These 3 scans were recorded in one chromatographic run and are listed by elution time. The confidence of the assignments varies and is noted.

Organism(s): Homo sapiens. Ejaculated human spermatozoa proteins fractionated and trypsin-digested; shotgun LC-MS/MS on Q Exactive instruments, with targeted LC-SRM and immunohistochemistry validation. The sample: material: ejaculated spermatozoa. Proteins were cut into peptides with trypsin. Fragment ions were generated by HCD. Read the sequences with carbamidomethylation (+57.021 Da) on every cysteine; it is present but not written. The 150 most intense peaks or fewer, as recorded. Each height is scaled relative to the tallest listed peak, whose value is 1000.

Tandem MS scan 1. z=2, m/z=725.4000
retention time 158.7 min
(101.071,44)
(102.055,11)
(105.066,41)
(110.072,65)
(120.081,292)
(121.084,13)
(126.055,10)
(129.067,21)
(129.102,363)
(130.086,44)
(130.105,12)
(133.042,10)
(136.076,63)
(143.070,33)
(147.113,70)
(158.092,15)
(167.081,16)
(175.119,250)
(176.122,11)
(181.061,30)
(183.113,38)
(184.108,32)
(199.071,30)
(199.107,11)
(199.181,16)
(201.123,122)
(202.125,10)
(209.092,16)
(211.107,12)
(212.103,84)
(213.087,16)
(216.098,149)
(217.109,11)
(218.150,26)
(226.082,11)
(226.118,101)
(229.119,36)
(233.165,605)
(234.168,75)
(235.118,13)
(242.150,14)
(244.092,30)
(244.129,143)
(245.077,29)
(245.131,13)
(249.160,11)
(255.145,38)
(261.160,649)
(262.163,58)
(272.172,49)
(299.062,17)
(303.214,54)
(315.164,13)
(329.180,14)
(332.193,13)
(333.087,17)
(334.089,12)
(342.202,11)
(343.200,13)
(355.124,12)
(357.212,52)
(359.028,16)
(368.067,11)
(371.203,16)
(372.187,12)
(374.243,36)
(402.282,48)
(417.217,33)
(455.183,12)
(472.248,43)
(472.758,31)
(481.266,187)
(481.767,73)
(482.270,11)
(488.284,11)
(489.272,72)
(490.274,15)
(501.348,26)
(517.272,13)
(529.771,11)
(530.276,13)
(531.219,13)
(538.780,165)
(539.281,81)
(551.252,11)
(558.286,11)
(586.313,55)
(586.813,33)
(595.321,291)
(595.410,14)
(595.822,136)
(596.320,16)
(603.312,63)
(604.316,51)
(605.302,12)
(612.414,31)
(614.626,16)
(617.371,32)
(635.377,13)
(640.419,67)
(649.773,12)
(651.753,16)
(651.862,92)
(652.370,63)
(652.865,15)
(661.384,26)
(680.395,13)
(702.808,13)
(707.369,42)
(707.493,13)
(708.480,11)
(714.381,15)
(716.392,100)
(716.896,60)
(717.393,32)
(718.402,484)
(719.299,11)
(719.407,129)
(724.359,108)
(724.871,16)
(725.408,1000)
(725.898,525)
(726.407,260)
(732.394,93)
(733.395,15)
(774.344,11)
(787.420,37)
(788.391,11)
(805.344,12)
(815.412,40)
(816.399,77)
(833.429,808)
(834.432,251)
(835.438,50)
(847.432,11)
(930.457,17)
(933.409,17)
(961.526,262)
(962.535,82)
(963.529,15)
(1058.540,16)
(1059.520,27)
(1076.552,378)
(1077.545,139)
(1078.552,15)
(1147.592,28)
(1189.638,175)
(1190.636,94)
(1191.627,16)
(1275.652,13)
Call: FLIDKN[Deamidated]GCVVKR (prob. 0.99)
Identified fragments: 175.119 = y1+; 303.214 = y2+; 402.282 = y3+; 501.348 = y4+; 661.384 = y5+; 718.402 = y6+; 833.429 = y7+; 417.217 = y7++; 961.526 = y8+; 481.266 = y8++; 1076.552 = y9+; 538.780 = y9++; 1189.638 = y10+; 595.321 = y10++; 651.862 = y11++; 261.160 = b2+; 374.243 = b3+; 489.272 = b4+; 617.371 = b5+; 732.394 = b6+; 1147.592 = b10+; 158.092 = y1-NH3+; 816.399 = y7-NH3+; 472.758 = y8-NH3++; 1058.540 = y9-H2O+; 1059.520 = y9-NH3+; 529.771 = y9-H2O++; 586.313 = y10-H2O++; 714.381 = b6-H2O+; 233.165 = a2+; 716.392 = p-H2O++; 201.123 = int ID-CO; 229.119 = int ID; 244.129 = int DK; 333.087 = int N[Deamidated]GC; 342.202 = int LID; 357.212 = int IDK; 120.081 = immonium F; 133.042 = immonium C(cam); 121.084 = immonium F isotope; 176.122 = y1+ isotope; 202.125 = int ID-CO isotope; 234.168 = a2+ isotope; 245.131 = int DK isotope; 262.163 = b2+ isotope; 481.767 = y8++ isotope; 482.270 = y8++ 2nd isotope; 490.274 = b4+ isotope; 530.276 = y9-H2O++ isotope; 539.281 = y9++ isotope; 586.813 = y10-H2O++ isotope; 595.822 = y10++ isotope; 596.320 = y10++ 2nd isotope; 716.896 = p-H2O++ isotope; 717.393 = p-H2O++ 2nd isotope; 719.407 = y6+ isotope; 733.395 = b6+ isotope; 834.432 = y7+ isotope; 835.438 = y7+ 2nd isotope; 962.535 = y8+ isotope; 1190.636 = y10+ isotope

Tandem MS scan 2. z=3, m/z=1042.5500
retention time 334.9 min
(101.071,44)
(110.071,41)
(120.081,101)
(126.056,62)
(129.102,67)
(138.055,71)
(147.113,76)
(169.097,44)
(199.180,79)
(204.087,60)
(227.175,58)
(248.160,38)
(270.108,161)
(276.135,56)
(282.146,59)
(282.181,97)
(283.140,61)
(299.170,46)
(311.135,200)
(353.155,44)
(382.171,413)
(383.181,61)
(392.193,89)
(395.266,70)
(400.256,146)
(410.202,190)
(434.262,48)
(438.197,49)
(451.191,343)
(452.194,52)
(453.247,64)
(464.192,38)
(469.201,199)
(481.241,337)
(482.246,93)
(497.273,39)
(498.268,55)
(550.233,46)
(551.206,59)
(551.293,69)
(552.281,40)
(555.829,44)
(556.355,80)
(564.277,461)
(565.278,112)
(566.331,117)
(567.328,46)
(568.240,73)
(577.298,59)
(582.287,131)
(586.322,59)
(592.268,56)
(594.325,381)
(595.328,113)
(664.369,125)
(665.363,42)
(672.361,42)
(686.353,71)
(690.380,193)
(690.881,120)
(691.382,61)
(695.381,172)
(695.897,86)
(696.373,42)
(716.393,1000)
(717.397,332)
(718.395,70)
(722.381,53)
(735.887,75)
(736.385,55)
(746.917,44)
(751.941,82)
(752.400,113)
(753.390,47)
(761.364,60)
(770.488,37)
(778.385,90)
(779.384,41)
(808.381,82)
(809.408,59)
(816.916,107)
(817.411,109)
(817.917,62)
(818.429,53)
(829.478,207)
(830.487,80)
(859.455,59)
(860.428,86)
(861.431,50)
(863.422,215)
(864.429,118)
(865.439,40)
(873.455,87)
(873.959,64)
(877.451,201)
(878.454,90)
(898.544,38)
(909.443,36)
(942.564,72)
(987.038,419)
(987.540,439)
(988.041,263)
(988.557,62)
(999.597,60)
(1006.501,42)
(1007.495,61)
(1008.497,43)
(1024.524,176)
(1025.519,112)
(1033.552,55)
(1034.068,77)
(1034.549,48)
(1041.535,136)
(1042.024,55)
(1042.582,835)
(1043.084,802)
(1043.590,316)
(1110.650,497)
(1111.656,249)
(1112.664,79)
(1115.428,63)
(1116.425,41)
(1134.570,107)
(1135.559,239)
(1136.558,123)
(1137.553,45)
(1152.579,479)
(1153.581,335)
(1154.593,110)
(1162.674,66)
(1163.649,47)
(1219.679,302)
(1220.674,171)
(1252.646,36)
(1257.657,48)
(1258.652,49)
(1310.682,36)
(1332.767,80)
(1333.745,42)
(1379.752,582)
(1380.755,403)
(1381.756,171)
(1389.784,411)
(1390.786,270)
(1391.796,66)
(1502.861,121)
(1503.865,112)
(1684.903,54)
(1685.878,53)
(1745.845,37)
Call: QSHQSPIVFQPPSQALPGDPALLPGQSVTK at M+1 (prob. 0.90)
Identified fragments: 147.113 = y1+; 248.160 = y2+; 434.262 = y4+; 716.393 = y7+; 829.478 = y8+; 942.564 = y9+; 1110.650 = y11+; 555.829 = y11++; 1379.752 = y14+; 690.380 = y14++; 746.917 = y15++; 987.038 = y20++; 353.155 = b3+; 778.385 = b7+; 877.451 = b8+; 1024.524 = b9+; 1152.579 = b10+; 816.916 = b15++; 873.455 = b16++; 129.102 = y1-H2O+; 464.192 = b4-NH3+; 550.233 = b5-H2O+; 761.364 = b7-NH3+; 860.428 = b8-NH3+; 1006.501 = b9-H2O+; 1007.495 = b9-NH3+; 1134.570 = b10-H2O+; 1135.559 = b10-NH3+; 101.071 = a1+; 169.097 = int PA; 199.180 = int LL-CO; 227.175 = int LL; 270.108 = int PGD; 276.135 = int FQ; 282.146 = int PPS; 282.181 = int ALP; 283.140 = int PGQ; 395.266 = int PALL; 410.202 = int QPPS; 438.197 = int PGDPA; 481.241 = int PPSQA; 497.273 = int PSQAL; 594.325 = int PPSQAL; 110.071 = immonium H; 120.081 = immonium F; 482.246 = int PPSQA isotope; 595.328 = int PPSQAL isotope; 690.881 = y14++ isotope; 691.382 = y14++ 2nd isotope; 717.397 = y7+ isotope; 718.395 = y7+ 2nd isotope; 779.384 = b7+ isotope; 817.411 = b15++ isotope; 817.917 = b15++ 2nd isotope; 830.487 = y8+ isotope; 861.431 = b8-NH3+ isotope; 873.959 = b16++ isotope; 878.454 = b8+ isotope; 987.540 = y20++ isotope; 988.041 = y20++ 2nd isotope; 1008.497 = b9-NH3+ isotope; 1025.519 = b9+ isotope; 1111.656 = y11+ isotope; 1112.664 = y11+ 2nd isotope; 1136.558 = b10-NH3+ isotope; 1137.553 = b10-NH3+ 2nd isotope; 1153.581 = b10+ isotope; 1154.593 = b10+ 2nd isotope; 1380.755 = y14+ isotope; 1381.756 = y14+ 2nd isotope

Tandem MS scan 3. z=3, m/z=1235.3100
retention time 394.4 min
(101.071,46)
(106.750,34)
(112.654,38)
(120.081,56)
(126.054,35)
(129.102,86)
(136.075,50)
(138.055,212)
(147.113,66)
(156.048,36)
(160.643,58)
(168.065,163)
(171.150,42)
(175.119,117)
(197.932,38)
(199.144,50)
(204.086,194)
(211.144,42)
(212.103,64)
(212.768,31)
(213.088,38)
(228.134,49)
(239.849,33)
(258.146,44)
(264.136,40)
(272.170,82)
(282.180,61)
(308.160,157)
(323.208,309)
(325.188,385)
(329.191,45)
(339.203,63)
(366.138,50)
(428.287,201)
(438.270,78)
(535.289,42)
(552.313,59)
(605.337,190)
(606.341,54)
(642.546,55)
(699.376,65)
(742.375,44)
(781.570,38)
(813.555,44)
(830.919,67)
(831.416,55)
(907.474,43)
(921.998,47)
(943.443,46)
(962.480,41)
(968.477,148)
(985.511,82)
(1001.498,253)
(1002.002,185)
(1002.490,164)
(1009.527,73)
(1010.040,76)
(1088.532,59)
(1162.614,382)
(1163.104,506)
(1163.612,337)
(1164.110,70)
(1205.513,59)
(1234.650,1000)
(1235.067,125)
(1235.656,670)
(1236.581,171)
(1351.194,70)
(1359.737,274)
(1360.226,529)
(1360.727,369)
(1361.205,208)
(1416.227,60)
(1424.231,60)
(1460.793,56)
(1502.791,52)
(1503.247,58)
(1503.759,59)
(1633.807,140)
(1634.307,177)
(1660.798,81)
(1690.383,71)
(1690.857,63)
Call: NPILNFSAQ[Deamidated]PSPLPPKPPFPGPGQYEIVDYLGPR (prob. 0.80); or NPILNFSAQPSPLPPKPPFPGPGQYEIVDYLGPR at M+1 (prob. 0.05)
Either deamidation, or the instrument picked a heavier isotope.
Identified fragments, taking the likeliest candidate: 175.119 = y1+; 272.170 = y2+; 329.191 = y3+; 605.337 = y5+; 1660.798 = y15+; 830.919 = y15++; 1001.498 = y18++; 1162.614 = y21++; 1359.737 = y25++; 1424.231 = y26++; 1503.247 = y28++; 1633.807 = y30++; 1690.383 = y31++; 212.103 = b2+; 325.188 = b3+; 438.270 = b4+; 552.313 = b5+; 699.376 = b6+; 1351.194 = y25-NH3++; 308.160 = b3-NH3+; 535.289 = b5-NH3+; 968.477 = b9-H2O+; 211.144 = int PI; 228.134 = int LN; 323.208 = int PPK; 101.071 = immonium Q; 120.081 = immonium F; 136.075 = immonium Y; 606.341 = y5+ isotope; 831.416 = y15++ isotope; 1002.002 = y18++ isotope; 1503.759 = y28++ isotope; 1634.307 = y30++ isotope